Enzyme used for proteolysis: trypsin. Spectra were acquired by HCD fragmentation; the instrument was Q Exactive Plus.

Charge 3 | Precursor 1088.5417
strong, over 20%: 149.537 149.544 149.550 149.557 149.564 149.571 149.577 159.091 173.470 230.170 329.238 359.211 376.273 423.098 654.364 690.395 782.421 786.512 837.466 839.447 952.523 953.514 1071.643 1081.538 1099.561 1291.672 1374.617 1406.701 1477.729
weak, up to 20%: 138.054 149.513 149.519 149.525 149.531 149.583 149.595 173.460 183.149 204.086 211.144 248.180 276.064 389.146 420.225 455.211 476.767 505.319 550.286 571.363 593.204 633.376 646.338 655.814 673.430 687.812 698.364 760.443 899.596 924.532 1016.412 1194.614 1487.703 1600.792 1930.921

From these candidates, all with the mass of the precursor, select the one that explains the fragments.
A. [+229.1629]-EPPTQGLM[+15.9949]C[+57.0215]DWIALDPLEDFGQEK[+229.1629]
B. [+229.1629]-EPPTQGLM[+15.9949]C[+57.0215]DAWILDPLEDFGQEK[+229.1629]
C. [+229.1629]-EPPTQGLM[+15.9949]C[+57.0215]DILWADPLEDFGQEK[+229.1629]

[+229.1629]-EPPTQGLM[+15.9949]C[+57.0215]DILWADPLEDFGQEK[+229.1629], choice C. For the b and y ions, the match counts are 17 for A, 17 for B and 20 for C.

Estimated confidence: 0.90
Peaks accounted for:
y1	376.27
y2	505.32
y3	633.38
y4	690.40
y5	837.47
y7	1081.54
y8	1194.61
y9	1291.67
y9++	646.34
y10	1406.70
y11	1477.73
b1	359.21
b4	654.36
b5	782.42
b6	839.45
b7	952.52
b8	1099.56
b10	1374.62
b11	1487.70
b12	1600.79
a7	924.53
PL-CO internal	183.15
PL internal	211.14
C[+57.0215]D internal	276.06
C[+57.0215]DI internal	389.15
M[+15.9949]C[+57.0215]D internal	423.10
DPLE internal	455.21
immonium W	159.09
intact tag	230.17